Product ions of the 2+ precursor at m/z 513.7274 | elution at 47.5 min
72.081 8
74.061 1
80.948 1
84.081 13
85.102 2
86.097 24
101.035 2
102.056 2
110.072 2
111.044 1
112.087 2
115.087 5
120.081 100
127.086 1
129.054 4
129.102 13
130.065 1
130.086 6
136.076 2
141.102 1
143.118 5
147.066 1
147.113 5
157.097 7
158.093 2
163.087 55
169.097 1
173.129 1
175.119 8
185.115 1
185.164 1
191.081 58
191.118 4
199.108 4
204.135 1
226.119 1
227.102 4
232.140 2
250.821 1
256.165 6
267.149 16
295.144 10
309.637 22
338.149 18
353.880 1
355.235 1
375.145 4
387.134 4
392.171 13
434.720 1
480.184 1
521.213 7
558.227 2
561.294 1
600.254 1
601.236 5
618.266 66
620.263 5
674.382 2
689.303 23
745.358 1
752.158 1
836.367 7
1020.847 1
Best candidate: [Carbamyl]-FFAPEC[Carbamidomethyl]GR - 99%
Formula: C45H63N13O13S
Calculated mass: 1025.4389 Da
Error: +1.3 ppm
Matched intensity: 71%
From protein: PDZ and LIM domain protein 5 (PDLIM5, Q96HC4)
Residues the ladder does not order: none
Ion assignments: imm F = 120.081, y5 = 618.266, b1 = 191.081, a1 = 163.087, y6 = 689.303, y5^2 = 309.637, b2 = 338.149, y3 = 392.171, y1 = 175.119, y7 = 836.367, y4 = 521.213, y5-17 = 601.236, internal PE-28 = 199.108, internal PEC[Carbamidomethyl] = 387.134, internal PE = 227.102, y3-17 = 375.145, y1-17 = 158.093, imm E = 102.056, y2 = 232.140, imm R-17 = 112.087, internal AP-28 = 141.102, y5-18 = 600.254, internal AP = 169.097

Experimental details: Sample origin: Homo sapiens. Recorded for this sample: material: lung tissue; clinical group: lung squamous cell carcinoma tumor; method: label-free LC-MS/MS, Q Exactive, basic reversed-phase fractionation; fraction: bRPLC fraction 12. Proteins were proteolysed with trypsin. For these spectra the fragmentation method was HCD.